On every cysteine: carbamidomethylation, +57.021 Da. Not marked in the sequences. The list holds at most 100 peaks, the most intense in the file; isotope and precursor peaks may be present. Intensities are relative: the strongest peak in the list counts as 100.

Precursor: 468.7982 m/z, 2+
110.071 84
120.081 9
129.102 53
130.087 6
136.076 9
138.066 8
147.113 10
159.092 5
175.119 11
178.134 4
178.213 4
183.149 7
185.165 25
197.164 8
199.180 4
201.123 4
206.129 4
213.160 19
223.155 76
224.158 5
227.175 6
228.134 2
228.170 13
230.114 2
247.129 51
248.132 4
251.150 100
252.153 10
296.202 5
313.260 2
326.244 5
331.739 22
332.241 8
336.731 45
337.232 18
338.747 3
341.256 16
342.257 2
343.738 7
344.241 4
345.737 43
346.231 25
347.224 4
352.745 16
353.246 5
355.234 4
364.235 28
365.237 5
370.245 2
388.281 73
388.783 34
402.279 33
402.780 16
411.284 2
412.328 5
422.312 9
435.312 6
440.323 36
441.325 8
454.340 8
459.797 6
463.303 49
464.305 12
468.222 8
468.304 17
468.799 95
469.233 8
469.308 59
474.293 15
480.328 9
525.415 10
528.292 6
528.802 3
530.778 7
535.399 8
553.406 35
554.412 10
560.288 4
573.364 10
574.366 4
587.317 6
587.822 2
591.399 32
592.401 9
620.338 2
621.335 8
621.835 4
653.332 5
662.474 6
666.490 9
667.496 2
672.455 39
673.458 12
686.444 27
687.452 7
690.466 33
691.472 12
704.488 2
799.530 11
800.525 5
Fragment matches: 251.150 [b2+]; 468.799 [precursor++]; 110.071 [H immonium]; 223.155 [a2+]; 469.308 [precursor++ isotope]; 247.129 [y2+]; 463.303 [b4+]; 336.731 [b6-H2O++]; 345.737 [b6++]; 672.455 [b6-H2O+]; 440.323 [internal LVKV]; 690.466 [b6+]; 402.279 [b7++]; 591.399 [b5+]; 364.235 [b3+]; 686.444 [y6+]; 185.165 [internal LV-CO]; 213.160 [internal LV]; 337.232 [b6-H2O++ isotope]; 402.780 [b7++ isotope]; 341.256 [internal LVK]; 474.293 [y4+]; 228.170 [internal VK]; 691.472 [b6+ isotope]; 464.305 [b4+ isotope]; 673.458 [b6-H2O+ isotope]; 799.530 [y7+]; 252.153 [b2+ isotope]; 573.364 [y5+]; 592.401 [b5+ isotope]; 454.340 [internal LLVK]; 441.325 [internal LVKV isotope]; 687.452 [y6+ isotope]; 435.312 [a4+]; 459.797 [precursor-H2O++]; 662.474 [a6+]; 227.175 [internal LL]; 224.158 [a2+ isotope]; 326.244 [internal LLV]; 296.202 [b5++]; 365.237 [b3+ isotope]; 800.525 [y7+ isotope]; 574.366 [y5+ isotope]; 248.132 [y2+ isotope]; 199.180 [internal LL-CO]; 342.257 [internal LVK isotope]
Best candidate: HLLVKVID (secure)
Mods: none | Chemical formula: C44H77N11O11 | Calculated mass: 935.5804 Da | Precursor mass error: +1.5 ppm | Cleavages seen: 7 of 7 | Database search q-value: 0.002 | Observed mass: 935.582 Da | Specificity: one end was not made by the enzyme

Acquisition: Sample details: run type: standard; material: synthetic tryptic peptide pool. Mass spectrometer Orbitrap Fusion ETD, fragmentation HCD. Source: synthetic peptides.